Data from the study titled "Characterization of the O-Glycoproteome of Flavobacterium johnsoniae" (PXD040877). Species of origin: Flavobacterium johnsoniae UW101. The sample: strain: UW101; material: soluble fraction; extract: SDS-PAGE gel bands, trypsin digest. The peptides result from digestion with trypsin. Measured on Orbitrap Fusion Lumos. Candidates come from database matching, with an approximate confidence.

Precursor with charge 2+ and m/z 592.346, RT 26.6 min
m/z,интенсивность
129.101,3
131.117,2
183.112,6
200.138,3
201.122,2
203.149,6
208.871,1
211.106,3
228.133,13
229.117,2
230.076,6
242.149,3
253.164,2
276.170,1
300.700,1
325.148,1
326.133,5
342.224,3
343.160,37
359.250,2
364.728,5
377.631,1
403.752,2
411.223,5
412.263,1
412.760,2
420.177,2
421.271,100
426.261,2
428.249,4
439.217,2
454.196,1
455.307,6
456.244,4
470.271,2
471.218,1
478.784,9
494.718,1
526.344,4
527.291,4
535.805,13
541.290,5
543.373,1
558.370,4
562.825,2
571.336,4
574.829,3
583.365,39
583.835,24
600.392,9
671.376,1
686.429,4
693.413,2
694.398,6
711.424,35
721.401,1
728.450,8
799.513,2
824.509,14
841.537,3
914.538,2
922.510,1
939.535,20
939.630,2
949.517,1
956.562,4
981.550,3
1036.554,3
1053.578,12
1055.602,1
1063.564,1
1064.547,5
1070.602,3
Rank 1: LNDLQGALRR[Dimethyl]
Certainty: strong
Mods: dimethylation on R10 | Chemical formula: C50H90N18O15 | Backbone bonds with an ion: 8 of 9 | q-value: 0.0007 | Protein: DNA-directed RNA polymerase subunit beta (rpoB, A5FIJ3) | Taxon: Flavobacterium johnsoniae | Neutral mass: 1182.677 Da | Order not fixed by the main ion series: A7-L8
Annotation:
- y1, 203.149
- y2, 359.250
- y4, 543.373
- y5, 600.392
- y5++, 300.700
- y6, 728.450
- y6++, 364.728
- y7, 841.537
- y7++, 421.271
- y8, 956.562
- y8++, 478.784
- y9, 1070.602
- y9++, 535.805
- b2, 228.133
- b3, 343.160
- b4, 456.244
- b9, 981.550
- y2-NH3, 342.224
- y3-NH3, 455.307
- y4-NH3, 526.344
- y5-NH3, 583.365
- y6-NH3, 711.424
- y7-NH3, 824.509
- y7-NH3++, 412.760
- y8-NH3, 939.535
- y8-NH3++, 470.271
- y9-NH3, 1053.578
- y9-NH3++, 527.291
- b2-NH3, 211.106
- b3-H2O, 325.148
- b3-NH3, 326.133
- b4-NH3, 439.217
- a2, 200.138
- a4, 428.249
- parent-NH3++, 583.835
- internal DL-CO, 201.122
- internal DL, 229.117
- internal ND, 230.076
- internal LQ, 242.149
- internal NDLQ, 471.218